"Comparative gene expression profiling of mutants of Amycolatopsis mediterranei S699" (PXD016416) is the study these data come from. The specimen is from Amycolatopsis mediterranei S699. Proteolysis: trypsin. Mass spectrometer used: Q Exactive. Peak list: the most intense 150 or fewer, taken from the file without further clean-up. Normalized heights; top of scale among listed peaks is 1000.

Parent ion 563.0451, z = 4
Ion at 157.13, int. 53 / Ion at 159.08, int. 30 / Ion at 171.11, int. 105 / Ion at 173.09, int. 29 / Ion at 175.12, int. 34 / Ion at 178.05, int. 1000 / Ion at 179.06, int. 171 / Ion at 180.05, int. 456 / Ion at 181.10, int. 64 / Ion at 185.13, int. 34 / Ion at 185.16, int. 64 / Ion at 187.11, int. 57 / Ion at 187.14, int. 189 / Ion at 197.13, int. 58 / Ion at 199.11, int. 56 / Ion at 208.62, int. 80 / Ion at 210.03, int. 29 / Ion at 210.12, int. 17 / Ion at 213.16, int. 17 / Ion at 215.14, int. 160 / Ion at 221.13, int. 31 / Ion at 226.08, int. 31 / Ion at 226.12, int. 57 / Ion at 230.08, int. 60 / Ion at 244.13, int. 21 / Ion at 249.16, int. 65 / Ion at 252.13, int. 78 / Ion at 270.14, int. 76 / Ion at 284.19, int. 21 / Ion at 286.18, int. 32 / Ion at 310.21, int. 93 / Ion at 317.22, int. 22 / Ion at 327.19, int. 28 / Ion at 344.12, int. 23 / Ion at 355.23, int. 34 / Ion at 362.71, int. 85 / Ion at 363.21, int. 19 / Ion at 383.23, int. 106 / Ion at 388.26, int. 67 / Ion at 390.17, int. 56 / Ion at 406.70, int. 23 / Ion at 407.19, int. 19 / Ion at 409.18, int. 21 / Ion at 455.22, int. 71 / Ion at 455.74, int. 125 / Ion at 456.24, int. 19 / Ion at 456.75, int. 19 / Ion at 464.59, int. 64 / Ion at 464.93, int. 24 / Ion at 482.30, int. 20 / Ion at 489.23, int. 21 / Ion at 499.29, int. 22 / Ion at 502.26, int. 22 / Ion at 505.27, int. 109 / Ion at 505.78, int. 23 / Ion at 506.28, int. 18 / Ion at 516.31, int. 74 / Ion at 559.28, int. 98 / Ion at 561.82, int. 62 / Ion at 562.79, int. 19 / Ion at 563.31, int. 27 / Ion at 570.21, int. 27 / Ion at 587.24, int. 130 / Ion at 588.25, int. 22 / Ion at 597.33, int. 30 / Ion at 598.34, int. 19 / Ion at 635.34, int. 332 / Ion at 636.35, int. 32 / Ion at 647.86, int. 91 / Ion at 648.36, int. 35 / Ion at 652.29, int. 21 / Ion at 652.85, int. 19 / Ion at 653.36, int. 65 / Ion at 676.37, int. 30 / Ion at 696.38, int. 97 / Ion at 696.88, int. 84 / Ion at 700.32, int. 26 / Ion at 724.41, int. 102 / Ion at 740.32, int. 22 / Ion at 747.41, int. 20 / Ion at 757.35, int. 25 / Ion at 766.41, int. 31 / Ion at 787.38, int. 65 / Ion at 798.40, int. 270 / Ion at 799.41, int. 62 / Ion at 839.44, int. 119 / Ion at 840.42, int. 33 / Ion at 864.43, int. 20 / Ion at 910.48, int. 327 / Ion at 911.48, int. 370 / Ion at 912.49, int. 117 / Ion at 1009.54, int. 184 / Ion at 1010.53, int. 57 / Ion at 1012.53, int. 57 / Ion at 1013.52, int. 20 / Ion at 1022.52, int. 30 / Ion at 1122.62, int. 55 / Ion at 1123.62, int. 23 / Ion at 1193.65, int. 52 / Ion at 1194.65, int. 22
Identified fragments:
| m/z | ion |
|---|---|
| 317.22 | y3 +GLK |
| 388.26 | y4 +A |
| 516.31 | y5 +Q |
| 653.36 | y6 +H |
| 327.19 | y6^2 |
| 724.41 | y7 +A |
| 362.71 | y7^2 |
| 839.44 | y8 +D |
| 910.48 | y9 +A |
| 455.74 | y9^2 |
| 1009.54 | y10 +V |
| 505.27 | y10^2 |
| 1122.62 | y11 +L |
| 1193.65 | y12 +A |
| 597.33 | y12^2 |
| 647.86 | y13^2 +T |
| 696.38 | y14^2 +P |
| 464.59 | y14^3 |
| 502.26 | y20^4 |
| 244.13 | b2 +DK |
| 587.24 | b5 +NDN |
| 700.32 | b6 +L |
| 757.35 | b7 +G |
| 499.29 | y5-NH3 |
| 766.41 | y16-H2O^2 |
| 226.12 | b2-H2O |
| 570.21 | b5-NH3 |
| 740.32 | b7-NH3 |
| 252.13 | internal PTA-H2O |
| 270.14 | internal PTA |
| 284.19 | internal ALV |
| 286.18 | internal TAL |
| 344.12 | internal NDN |
| 355.23 | internal ALVA |
| 383.23 | internal PTAL |
| 482.30 | internal PTALV |
| 363.21 | y7^2 13C |
| 456.24 | y9^2 13C |
| 464.93 | y14^3 13C |
| 505.78 | y10^2 13C |
| 506.28 | y10^2 13C2 |
| 588.25 | b5 13C |
| 648.36 | y13^2 13C |
| 696.88 | y14^2 13C |
| 1123.62 | y11 13C |
| 1194.65 | y12 13C |
Peptide candidates:
1. DKNDNLGTPTALVADAHQAGLK 99%
Chemical formula: C95H157N29O34 | Theoretical neutral mass: 2248.1448 Da | Precursor mass error: +2.9 ppm | Share of listed intensity explained: 36% | Bond coverage: 16 of 21 | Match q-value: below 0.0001 | Species: Amycolatopsis mediterranei | Precursor neutral mass: 2248.151 Da | Residues whose order the peaks leave open: D1-K2, N3-N5, G20-K22
Looks chimeric with: LTIYPEYVK, charge 2, m/z 563.31; its peaks: b2 215.14, y5 635.34, y6 798.40, y7 911.48, y8 1012.53